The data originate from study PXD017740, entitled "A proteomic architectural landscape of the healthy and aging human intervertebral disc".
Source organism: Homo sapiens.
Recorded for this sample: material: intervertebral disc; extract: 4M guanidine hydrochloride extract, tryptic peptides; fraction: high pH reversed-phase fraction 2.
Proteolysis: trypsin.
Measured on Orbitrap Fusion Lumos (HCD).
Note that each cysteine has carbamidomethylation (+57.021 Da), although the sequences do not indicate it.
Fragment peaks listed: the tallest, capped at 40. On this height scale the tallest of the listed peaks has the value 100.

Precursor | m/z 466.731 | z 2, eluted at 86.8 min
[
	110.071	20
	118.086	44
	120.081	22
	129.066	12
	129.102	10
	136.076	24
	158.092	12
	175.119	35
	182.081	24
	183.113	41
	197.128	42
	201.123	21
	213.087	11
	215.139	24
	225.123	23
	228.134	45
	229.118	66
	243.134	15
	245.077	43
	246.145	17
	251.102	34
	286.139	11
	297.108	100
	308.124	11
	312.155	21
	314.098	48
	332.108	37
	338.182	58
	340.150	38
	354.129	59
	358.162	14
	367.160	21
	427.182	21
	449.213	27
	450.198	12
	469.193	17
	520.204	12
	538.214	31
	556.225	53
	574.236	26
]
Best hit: ELDESLQV 99%
Modified residues: none | Molecular formula: C39H65N9O17 | Backbone bonds with an ion: 5 of 7 | Species: Homo sapiens | Termini: one end was not made by the enzyme | Residues whose order the peaks leave open: E1-L2, E4-S5
Fragment matches:
[
	110.071	20 [?]
	118.086	44 [y1]
	120.081	22 [?]
	129.066	12 [?]
	129.102	10 [?]
	136.076	24 [?]
	158.092	12 [?]
	175.119	35 [?]
	182.081	24 [?]
	183.113	41 [?]
	197.128	42 [?]
	201.123	21 [?]
	213.087	11 [?]
	215.139	24 [a2]
	225.123	23 [b2-18]
	228.134	45 [y2-18]
	229.118	66 [y2-17]
	243.134	15 [b2]
	245.077	43 [?]
	246.145	17 [y2]
	251.102	34 [?]
	286.139	11 [?]
	297.108	100 [?]
	308.124	11 [?]
	312.155	21 [?]
	314.098	48 [internal-DES-18]
	332.108	37 [internal-DES]
	338.182	58 [?]
	340.150	38 [b3-18]
	354.129	59 [?]
	358.162	14 [b3]
	367.160	21 [?]
	427.182	21 [?]
	449.213	27 [?]
	450.198	12 [?]
	469.193	17 [b4-18]
	520.204	12 [?]
	538.214	31 [?]
	556.225	53 [b5-18]
	574.236	26 [b5]
]